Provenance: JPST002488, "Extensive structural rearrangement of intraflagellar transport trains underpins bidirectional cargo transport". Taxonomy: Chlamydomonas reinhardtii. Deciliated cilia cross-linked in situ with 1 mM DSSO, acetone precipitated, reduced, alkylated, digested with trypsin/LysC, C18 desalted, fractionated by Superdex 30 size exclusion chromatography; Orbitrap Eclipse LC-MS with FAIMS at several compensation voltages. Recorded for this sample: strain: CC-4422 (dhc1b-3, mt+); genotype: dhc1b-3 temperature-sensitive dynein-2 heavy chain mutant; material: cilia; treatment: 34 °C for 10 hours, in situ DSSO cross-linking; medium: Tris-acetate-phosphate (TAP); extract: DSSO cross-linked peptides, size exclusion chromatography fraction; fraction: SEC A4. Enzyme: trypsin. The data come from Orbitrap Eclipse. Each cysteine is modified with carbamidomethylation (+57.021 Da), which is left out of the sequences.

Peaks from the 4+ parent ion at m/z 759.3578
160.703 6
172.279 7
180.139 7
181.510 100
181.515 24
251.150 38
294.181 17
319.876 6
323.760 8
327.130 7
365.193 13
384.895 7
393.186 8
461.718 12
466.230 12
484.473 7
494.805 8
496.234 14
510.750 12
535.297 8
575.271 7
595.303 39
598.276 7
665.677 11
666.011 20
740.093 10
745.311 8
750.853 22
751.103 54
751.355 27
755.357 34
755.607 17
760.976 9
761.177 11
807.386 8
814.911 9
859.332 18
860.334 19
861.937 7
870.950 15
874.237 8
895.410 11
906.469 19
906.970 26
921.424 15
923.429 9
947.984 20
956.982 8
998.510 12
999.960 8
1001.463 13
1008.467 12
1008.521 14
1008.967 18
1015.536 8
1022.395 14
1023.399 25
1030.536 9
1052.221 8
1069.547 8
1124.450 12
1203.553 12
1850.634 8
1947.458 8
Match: LHNMVPDNVEVIHQIATTYDMM[Oxidation]GDFK
Conf.: tentative
Close rivals: LHNMVPDNVEVIHQIATTYDM[Oxidation]MGDFK, tentative
Too few site-determining ions to place the modification firmly.
Fragment ions (first sequence):
ion	m/z
b2	251.150
y2	294.181
int(PDN)	327.130
b3	365.193
y4	466.230
b4	496.234
b9++	510.750
b10++	575.271
b5	595.303
b7	807.386
y7	859.332
y7 isotope	860.334
b15-NH3++	861.937
b8	921.424
b17-NH3++	947.984
b18-NH3++	998.510
y8	1022.395